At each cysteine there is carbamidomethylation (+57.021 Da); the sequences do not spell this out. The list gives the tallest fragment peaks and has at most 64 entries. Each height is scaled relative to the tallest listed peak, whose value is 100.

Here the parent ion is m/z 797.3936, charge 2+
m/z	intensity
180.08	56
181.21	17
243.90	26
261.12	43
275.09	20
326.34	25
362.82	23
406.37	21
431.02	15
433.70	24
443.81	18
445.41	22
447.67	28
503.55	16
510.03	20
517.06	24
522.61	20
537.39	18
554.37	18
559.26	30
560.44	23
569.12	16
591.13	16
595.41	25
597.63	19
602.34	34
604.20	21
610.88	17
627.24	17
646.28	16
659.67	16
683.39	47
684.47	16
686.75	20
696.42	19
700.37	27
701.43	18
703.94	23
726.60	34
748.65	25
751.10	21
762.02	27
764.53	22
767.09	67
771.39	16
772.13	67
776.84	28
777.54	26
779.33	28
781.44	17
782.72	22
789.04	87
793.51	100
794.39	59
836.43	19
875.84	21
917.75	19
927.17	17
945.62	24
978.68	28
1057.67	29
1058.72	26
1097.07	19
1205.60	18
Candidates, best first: {"IM(+15.99)EFGAFVNFFGAK": 0.98}
Modified residues: oxidation on M2
Error: +1.8 ppm
Matched intensity: 11%
Taxon: Methylorubrum extorquens
Assigned peaks:
180.08	56	?
181.21	17	?
243.90	26	?
261.12	43	b2
275.09	20	y3
326.34	25	?
362.82	23	?
406.37	21	?
431.02	15	?
433.70	24	?
443.81	18	?
445.41	22	?
447.67	28	?
503.55	16	?
510.03	20	?
517.06	24	?
522.61	20	?
537.39	18	b4
554.37	18	?
559.26	30	?
560.44	23	?
569.12	16	y5
591.13	16	?
595.41	25	?
597.63	19	?
602.34	34	?
604.20	21	?
610.88	17	?
627.24	17	?
646.28	16	?
659.67	16	?
683.39	47	y6
684.47	16	y6 13C
686.75	20	?
696.42	19	?
700.37	27	?
701.43	18	?
703.94	23	?
726.60	34	?
748.65	25	?
751.10	21	?
762.02	27	?
764.53	22	?
767.09	67	?
771.39	16	?
772.13	67	?
776.84	28	?
777.54	26	?
779.33	28	?
781.44	17	?
782.72	22	?
789.04	87	?
793.51	100	?
794.39	59	?
836.43	19	?
875.84	21	?
917.75	19	?
927.17	17	?
945.62	24	?
978.68	28	?
1057.67	29	y10
1058.72	26	?
1097.07	19	?
1205.60	18	?

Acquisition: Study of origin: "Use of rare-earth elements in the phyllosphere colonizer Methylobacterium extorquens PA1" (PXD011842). Sample species: Methylorubrum extorquens PA1. Sample conditions: strain: PA1; material: bacterial cells; setting: in planta (Arabidopsis thaliana phyllosphere). Protein cleavage by trypsin. The fragmentation method was HCD, and the measurements were made on Orbitrap Fusion. Low-resolution MS/MS; allow 0.5 m/z on fragment masses.